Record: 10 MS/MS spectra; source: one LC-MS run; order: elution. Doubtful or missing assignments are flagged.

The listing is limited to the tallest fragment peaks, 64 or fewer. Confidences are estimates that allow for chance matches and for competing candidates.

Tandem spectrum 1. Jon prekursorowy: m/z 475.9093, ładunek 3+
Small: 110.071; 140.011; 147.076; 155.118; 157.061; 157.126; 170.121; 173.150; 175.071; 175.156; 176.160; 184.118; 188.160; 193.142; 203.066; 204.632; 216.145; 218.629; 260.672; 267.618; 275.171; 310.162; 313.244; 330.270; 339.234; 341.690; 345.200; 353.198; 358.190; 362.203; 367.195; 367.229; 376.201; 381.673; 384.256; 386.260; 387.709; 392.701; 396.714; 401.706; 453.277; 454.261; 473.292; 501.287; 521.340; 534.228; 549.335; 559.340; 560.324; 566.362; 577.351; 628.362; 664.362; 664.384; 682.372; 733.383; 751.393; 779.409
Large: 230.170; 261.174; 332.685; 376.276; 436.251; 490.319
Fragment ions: 110.071 = imm. H; 147.076 = SS-28 internal; 157.061 = SS-18 internal; 175.071 = SS internal; 184.118 = b1^2; 203.066 = DS internal; 218.629 = b2-98^2; 230.170 = whole tag; 267.618 = b2^2; 275.171 = b3-98^2; 332.685 = b4-98^2; 339.234 = a1; 367.229 = b1; 376.201 = b5-98^2; 376.276 = y1; 381.673 = b4^2; 436.251 = b2-98; 473.292 = y2-17; 490.319 = y2; 534.228 = b2; 549.335 = b3-98; 559.340 = y3-18; 560.324 = y3-17; 577.351 = y3; 664.362 = b4-98; 664.384 = y4; 751.393 = b5-98; 779.409 = y5
What it could be:
- (tmt)-HS(ph)LDSSNK(tmt) (0.99)

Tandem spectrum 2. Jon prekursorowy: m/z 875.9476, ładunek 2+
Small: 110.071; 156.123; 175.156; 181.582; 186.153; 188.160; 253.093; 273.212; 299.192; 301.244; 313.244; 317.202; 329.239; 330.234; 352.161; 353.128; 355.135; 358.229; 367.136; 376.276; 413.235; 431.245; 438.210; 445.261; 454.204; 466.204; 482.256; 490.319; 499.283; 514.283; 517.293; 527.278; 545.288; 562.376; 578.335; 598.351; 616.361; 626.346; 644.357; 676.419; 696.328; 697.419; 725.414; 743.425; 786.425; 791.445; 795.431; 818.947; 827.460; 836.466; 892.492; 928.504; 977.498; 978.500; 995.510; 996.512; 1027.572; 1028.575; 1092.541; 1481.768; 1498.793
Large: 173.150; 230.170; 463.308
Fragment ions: 110.071 = imm. H; 230.170 = whole tag; 352.161 = VHD internal; 367.136 = HDN internal; 376.276 = y1; 413.235 = b2-98; 463.308 = y2; 466.204 = VHDN internal; 527.278 = b3-98; 562.376 = y3; 626.346 = b4-98; 676.419 = y4; 725.414 = b5-98; 791.445 = y5; 928.504 = y6; 977.498 = b7-98; 1027.572 = y7
What it could be:
- (tmt)-S(ph)NNVVHDNVSK(tmt) (0.99)

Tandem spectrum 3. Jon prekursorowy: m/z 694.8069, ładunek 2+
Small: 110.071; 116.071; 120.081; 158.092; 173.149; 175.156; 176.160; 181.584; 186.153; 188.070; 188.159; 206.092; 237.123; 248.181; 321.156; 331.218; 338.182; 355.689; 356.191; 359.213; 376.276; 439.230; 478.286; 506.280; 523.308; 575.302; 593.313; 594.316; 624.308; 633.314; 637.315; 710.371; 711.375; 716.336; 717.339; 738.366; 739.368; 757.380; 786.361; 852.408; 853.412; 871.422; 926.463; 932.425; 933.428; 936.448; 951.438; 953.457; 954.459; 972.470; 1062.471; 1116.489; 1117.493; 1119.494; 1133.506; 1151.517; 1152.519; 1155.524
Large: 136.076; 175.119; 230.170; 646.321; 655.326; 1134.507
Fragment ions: 120.081 = imm. F; 136.076 = imm. Y; 158.092 = y1-17; 175.119 = y1; 230.170 = whole tag; 321.156 = y2-17; 331.218 = a1; 338.182 = y2; 359.213 = b1; 439.230 = y3; 478.286 = a2; 506.280 = b2; 575.302 = b3-98; 716.336 = y5; 738.366 = b4-98; 852.408 = b5-98; 932.425 = y7-98; 953.457 = b6-98
What it could be:
- (tmt)-EFS(ph)YNTYR (0.99)

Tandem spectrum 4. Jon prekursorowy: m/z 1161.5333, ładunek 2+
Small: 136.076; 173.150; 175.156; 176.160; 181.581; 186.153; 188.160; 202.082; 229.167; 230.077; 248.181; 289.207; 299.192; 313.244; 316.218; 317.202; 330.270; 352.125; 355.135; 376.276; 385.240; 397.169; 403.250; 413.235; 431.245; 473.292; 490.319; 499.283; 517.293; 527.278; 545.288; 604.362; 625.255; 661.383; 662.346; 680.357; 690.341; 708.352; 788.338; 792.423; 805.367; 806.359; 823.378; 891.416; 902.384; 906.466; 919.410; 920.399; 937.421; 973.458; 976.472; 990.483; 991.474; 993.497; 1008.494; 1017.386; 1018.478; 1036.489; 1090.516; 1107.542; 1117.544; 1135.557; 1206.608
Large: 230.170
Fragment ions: 136.076 = imm. Y; 230.170 = whole tag; 376.276 = y1; 397.169 = b1; 413.235 = b2-98; 473.292 = y2-17; 490.319 = y2; 527.278 = b3-98; 604.362 = y3; 625.255 = b3; 661.383 = y4; 690.341 = b4-98; 792.423 = y5; 805.367 = b5-98; 906.466 = y6; 919.410 = b6-98; 976.472 = y7-17; 993.497 = y7; 1017.386 = b6; 1018.478 = b7-98; 1090.516 = y8-17; 1107.542 = y8; 1117.544 = b8-98; 1206.608 = y9
What it could be:
- (tmt)-S(ph)NNYDNVVNSNMGNNK(tmt) (0.99)

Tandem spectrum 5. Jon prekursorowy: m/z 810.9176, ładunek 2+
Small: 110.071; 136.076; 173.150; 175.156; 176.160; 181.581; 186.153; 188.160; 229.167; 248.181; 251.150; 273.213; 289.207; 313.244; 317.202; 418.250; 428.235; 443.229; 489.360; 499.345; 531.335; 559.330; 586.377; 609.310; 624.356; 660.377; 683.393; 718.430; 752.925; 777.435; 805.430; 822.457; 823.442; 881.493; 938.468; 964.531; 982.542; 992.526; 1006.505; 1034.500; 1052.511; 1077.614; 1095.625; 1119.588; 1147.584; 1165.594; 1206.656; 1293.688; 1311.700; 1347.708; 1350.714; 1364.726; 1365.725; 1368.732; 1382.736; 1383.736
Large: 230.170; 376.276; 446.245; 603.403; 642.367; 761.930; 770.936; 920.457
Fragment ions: 136.076 = imm. Y; 230.170 = whole tag; 289.207 = a1; 317.202 = b1; 376.276 = y1; 418.250 = a2; 428.235 = b2-18; 446.245 = b2; 489.360 = y2; 531.335 = a3; 559.330 = b3; 586.377 = y3-17; 603.403 = y3; 642.367 = b4-98; 718.430 = y4; 761.930 = precursor-98^2; 805.430 = b5-98; 881.493 = y5; 920.457 = b6-98; 964.531 = y6-98; 1034.500 = b7-98; 1077.614 = y7-98; 1147.584 = b8-98; 1206.656 = y8-98
What it could be:
- (tmt)-SELT(ph)YDNLK(tmt) (0.99)

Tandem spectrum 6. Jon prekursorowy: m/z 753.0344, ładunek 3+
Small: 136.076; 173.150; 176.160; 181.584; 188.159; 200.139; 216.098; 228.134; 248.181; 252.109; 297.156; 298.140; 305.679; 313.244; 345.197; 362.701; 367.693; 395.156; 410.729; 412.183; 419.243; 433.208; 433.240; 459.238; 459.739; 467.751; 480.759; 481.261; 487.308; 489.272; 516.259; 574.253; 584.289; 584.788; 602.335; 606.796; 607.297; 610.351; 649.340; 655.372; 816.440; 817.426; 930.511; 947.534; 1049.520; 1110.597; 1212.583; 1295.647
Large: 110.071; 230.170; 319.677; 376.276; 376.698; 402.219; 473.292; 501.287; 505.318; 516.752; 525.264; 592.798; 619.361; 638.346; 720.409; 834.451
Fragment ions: 110.071 = imm. H; 136.076 = imm. Y; 200.139 = NI-28 internal; 216.098 = NT internal; 228.134 = NI internal; 230.170 = whole tag; 252.109 = HN internal; 319.677 = b4^2; 345.197 = b1; 367.693 = b5-18^2; 376.276 = y1; 376.698 = b5^2; 402.219 = b2; 433.240 = b6^2; 467.751 = b7-98^2; 473.292 = a3; 487.308 = y2-18; 501.287 = b3; 505.318 = y2; 525.264 = b8-98^2; 574.253 = b8^2; 602.335 = y3-17; 606.796 = b9-98^2; 607.297 = b9-98^2 iso1; 610.351 = a4; 619.361 = y3; 638.346 = b4; 720.409 = y4; 816.440 = y5-18; 817.426 = y5-17; 834.451 = y5; 930.511 = y6-17; 947.534 = y6; 1049.520 = b8-98; 1110.597 = y7; 1212.583 = b9-98
What it could be:
- (tmt)-DGVHNIS(ph)DYINTNEK(tmt) (0.99)

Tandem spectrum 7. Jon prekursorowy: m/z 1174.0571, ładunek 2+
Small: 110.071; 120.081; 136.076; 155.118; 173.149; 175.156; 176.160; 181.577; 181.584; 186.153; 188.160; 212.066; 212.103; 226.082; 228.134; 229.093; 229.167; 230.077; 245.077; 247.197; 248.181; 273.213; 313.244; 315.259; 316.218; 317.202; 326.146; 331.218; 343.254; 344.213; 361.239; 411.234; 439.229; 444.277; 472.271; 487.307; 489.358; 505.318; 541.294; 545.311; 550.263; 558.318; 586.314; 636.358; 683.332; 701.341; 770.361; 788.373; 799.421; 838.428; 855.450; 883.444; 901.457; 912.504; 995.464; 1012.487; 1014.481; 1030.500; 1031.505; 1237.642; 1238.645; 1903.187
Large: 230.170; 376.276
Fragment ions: 136.076 = imm. Y; 230.170 = whole tag; 316.218 = a1; 326.146 = PNN internal; 344.213 = b1; 376.276 = y1; 439.229 = PNNI internal; 444.277 = a2; 472.271 = b2; 487.307 = y2-18; 505.318 = y2; 558.318 = a3; 586.314 = b3; 636.358 = y3; 683.332 = b4-18; 701.341 = b4; 770.361 = b5-98; 799.421 = y4; 883.444 = b6-98; 912.504 = y5; 1012.487 = b7-98; 1237.642 = y8; 1238.645 = y8 iso1
What it could be:
- (tmt)-NQNDS(ph)IEPNNIYMEK(tmt) (0.99)

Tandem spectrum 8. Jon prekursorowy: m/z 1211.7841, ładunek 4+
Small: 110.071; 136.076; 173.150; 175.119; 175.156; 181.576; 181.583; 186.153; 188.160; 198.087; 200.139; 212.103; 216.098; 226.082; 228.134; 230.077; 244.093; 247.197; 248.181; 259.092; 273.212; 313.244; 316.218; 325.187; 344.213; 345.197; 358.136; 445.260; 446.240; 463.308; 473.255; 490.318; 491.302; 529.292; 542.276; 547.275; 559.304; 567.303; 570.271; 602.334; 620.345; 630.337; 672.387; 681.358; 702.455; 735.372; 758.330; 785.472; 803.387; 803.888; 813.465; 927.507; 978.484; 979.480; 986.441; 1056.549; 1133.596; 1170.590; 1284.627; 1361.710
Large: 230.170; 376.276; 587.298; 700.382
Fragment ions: 200.139 = NL-28 internal; 216.098 = EN-28 internal; 226.082 = EN-18 internal; 228.134 = NL internal; 230.077 = DN internal; 230.170 = whole tag; 244.093 = EN internal; 259.092 = EE internal; 316.218 = a1; 344.213 = b1; 358.136 = NEN internal; 376.276 = y1; 445.260 = a2; 446.240 = y5^2; 473.255 = b2; 491.302 = y2; 559.304 = a3; 567.303 = y7^2; 570.271 = b3-17; 587.298 = b3; 602.334 = y3-18; 620.345 = y3; 672.387 = a4; 681.358 = y9^2; 700.382 = b4; 735.372 = y4; 785.472 = a5; 803.387 = y11^2; 803.888 = y11^2 iso1; 813.465 = b5; 927.507 = b6; 1056.549 = b7; 1133.596 = y7; 1170.590 = b8; 1284.627 = b9; 1361.710 = y9
What it could be:
- (tmt)-NENLLNENNM(ox)DNINMQEK(tmt)S(ph)ET(ph)EEDLDLERDEDK(tmt) (0.45)
- (tmt)-NENLLNENNMDNINM(ox)QEK(tmt)S(ph)ET(ph)EEDLDLERDEDK(tmt) (0.40)

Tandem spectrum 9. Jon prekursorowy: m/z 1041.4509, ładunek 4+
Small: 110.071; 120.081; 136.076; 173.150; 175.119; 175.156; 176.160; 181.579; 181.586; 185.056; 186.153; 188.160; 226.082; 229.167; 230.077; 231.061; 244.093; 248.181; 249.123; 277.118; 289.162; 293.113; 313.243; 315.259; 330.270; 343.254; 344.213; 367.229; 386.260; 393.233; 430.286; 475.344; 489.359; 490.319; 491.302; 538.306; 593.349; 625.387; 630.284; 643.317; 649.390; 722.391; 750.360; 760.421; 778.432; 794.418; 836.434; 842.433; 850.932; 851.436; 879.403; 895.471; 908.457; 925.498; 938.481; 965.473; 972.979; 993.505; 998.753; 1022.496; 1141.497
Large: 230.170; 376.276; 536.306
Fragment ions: 110.071 = imm. H; 120.081 = imm. F; 136.076 = imm. Y; 226.082 = EN-18 internal; 230.077 = DN internal; 230.170 = whole tag; 231.061 = DD internal; 244.093 = EN internal; 249.123 = EF-28 internal; 277.118 = EF internal; 293.113 = YE internal; 315.259 = a1; 343.254 = b1; 376.276 = y1; 430.286 = b2; 536.306 = y2; 593.349 = b3; 649.390 = y3; 722.391 = b4; 760.421 = y4-18; 778.432 = y4; 836.434 = b5; 850.932 = b11-98^2; 851.436 = b11-98^2 iso1; 925.498 = y5; 965.473 = b6; 1022.496 = b7
What it could be:
- (tmt)-ISYENEGHK(tmt)S(ph)DNEFDDNDDDDNMFEIC(cam)K(tmt) (0.99)

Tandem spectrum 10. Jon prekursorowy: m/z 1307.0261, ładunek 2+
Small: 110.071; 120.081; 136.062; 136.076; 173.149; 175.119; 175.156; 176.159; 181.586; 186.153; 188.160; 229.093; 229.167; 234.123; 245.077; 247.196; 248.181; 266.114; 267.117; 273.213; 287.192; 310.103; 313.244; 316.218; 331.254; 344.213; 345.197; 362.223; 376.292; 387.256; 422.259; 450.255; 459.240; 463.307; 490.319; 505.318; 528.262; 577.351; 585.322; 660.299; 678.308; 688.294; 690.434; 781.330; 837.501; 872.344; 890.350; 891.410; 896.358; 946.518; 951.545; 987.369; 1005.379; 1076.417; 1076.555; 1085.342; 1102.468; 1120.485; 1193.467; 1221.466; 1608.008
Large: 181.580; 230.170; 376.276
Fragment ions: 120.081 = imm. F; 136.076 = imm. Y; 230.170 = whole tag; 316.218 = a1; 344.213 = b1; 376.276 = y1; 459.240 = b2; 490.319 = y2; 528.262 = b3-98; 577.351 = y3; 688.294 = b4-98; 690.434 = y4; 837.501 = y5; 890.350 = b6-98; 951.545 = y6; 1005.379 = b7-98; 1076.417 = b8-98; 1085.342 = b7-18
What it could be:
- (tmt)-NDS(ph)C(cam)SDDAY(ph)MNNFISNK(tmt) (0.85)
- (tmt)-NDSC(cam)S(ph)DDAY(ph)MNNFISNK(tmt) (0.15)

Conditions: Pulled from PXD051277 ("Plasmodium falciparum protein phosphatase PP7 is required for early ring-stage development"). Material from Plasmodium falciparum 3D7 was analysed. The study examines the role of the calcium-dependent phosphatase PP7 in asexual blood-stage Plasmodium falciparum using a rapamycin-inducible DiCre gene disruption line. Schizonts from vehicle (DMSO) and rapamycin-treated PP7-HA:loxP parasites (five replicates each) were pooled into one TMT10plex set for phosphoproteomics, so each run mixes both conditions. The sample: strain: 3D7 DiCre PP7-HA:loxP; material: schizonts (saponin-lysed parasite pellet); medium: RPMI 1640 with Albumax II in human erythrocytes; extract: SMOAC phosphopeptide enrichment, basic reversed-phase fractionation; tmt channels: vehicle (DMSO) vs rapamycin-induced PP7 disruption, 5 each; fraction: fraction 4. The peptides come from proteins digested with trypsin. Acquired on Orbitrap Eclipse with HCD.